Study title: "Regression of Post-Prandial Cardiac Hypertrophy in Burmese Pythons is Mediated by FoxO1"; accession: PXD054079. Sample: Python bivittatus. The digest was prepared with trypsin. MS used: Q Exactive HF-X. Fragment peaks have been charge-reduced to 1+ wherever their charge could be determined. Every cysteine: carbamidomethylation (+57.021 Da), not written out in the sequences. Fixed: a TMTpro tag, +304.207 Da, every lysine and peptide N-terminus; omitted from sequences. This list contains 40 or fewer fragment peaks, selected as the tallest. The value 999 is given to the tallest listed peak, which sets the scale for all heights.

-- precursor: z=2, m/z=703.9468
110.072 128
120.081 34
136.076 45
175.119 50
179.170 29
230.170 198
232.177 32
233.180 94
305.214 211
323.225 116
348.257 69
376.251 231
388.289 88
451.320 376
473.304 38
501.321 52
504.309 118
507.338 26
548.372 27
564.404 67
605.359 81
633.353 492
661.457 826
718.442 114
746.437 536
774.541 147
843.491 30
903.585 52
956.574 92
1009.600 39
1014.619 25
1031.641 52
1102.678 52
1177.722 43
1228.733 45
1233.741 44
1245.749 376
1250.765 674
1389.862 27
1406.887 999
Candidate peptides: {"AQELPLK": "80%", "AQELPIK": "15%"}
Mass alone cannot separate the I and L versions.
What each peak is, taking the likeliest candidate: 305.214 intact tag, 348.257 a1, 376.251 b1, 451.320 y1, 504.309 b2, 564.404 y2, 605.359 a3, 633.353 b3, 661.457 y3, 718.442 a4, 746.437 b4, 774.541 y4, 843.491 b5, 903.585 y5, 956.574 b6, 1014.619 y6-NH3, 1031.641 y6, 1406.887 parent